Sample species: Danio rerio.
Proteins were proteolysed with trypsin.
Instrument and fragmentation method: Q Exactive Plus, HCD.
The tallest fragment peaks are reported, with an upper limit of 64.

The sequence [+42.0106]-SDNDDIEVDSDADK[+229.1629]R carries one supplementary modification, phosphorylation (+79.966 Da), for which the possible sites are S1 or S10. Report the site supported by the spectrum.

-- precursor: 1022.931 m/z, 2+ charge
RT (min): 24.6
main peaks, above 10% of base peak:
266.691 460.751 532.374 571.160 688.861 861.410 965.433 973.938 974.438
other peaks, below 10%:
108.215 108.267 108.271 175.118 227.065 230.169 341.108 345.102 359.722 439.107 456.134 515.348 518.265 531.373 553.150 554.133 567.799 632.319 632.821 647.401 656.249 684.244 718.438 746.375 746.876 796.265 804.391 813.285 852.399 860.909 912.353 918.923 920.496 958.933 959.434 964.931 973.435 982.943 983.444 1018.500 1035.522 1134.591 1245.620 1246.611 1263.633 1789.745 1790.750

With the modification at S1, the peptide reads [+42.0106]-S[+79.9663]DNDDIEVDSDADK[+229.1629]R. Agreement with y10 2+ at 688.861, y11 2+ at 746.375 and y13 2+ at 860.909 is found for S1 but not for S10.

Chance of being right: 0.99
Annotated peaks: 175.118 [y1], 227.065 [b2-H3PO4], 230.169 [intact tag], 341.108 [b3-H3PO4], 345.102 [internal DND], 456.134 [b4-H3PO4], 515.348 [y2-NH3], 518.265 [y7 2+], 532.374 [y2], 567.799 [y8 2+], 571.160 [b5-H3PO4], 632.319 [y9 2+], 632.821 [y9 2+ isotope], 647.401 [y3], 684.244 [b6-H3PO4], 688.861 [y10 2+], 718.438 [y4], 746.375 [y11 2+], 746.876 [y11 2+ isotope], 813.285 [b7-H3PO4], 852.399 [y13-NH3 2+], 860.909 [y13 2+], 861.410 [y13 2+ isotope], 912.353 [b8-H3PO4], 920.496 [y6], 973.938 [prec-H3PO4 2+], 974.438 [prec-H3PO4 2+ isotope], 1018.500 [y7-NH3], 1035.522 [y7], 1134.591 [y8], 1245.620 [y9-H2O], 1246.611 [y9-NH3], 1263.633 [y9]